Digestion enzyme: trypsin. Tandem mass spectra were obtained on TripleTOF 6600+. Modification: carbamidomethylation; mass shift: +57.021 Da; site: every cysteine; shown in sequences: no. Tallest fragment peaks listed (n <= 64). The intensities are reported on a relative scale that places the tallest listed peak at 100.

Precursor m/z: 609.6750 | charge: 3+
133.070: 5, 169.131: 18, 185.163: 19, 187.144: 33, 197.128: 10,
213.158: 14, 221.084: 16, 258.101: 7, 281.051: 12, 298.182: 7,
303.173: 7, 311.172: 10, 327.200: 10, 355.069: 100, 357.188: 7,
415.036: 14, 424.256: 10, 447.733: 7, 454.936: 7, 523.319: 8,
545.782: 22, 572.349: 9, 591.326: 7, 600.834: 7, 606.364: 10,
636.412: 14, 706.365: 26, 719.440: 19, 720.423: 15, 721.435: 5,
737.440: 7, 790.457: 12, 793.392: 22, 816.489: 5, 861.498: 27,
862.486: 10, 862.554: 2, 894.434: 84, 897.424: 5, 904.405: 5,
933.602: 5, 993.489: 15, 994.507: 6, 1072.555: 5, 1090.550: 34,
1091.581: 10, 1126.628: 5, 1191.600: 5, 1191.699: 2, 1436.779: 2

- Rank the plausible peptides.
    VLNPVLTPVTSDTLTEK	99%

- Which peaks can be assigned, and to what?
  m/z 591.326: y(5)+
m/z 706.365: y(6)+
m/z 793.392: y(7)+
m/z 894.434: y(8)+
m/z 447.733: y(8)++
m/z 993.489: y(9)+
m/z 1090.550: y(10)+
m/z 545.782: y(10)++
m/z 1191.600: y(11)+
m/z 213.158: b(2)+
m/z 327.200: b(3)+
m/z 424.256: b(4)+
m/z 523.319: b(5)+
m/z 636.412: b(6)+
m/z 737.440: b(7)+
m/z 1072.555: y(10)-H2O+
m/z 719.440: b(7)-H2O+
m/z 720.423: b(7)-NH3+
m/z 816.489: b(8)-H2O+
m/z 185.163: a(2)+
m/z 169.131: internal PV-CO
m/z 197.128: internal PV
m/z 311.172: internal NPV

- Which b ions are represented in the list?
  b2, b3, b4, b5, b6 and b7.

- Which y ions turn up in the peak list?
  y5, y6, y7, y8, y9, y10 and y11.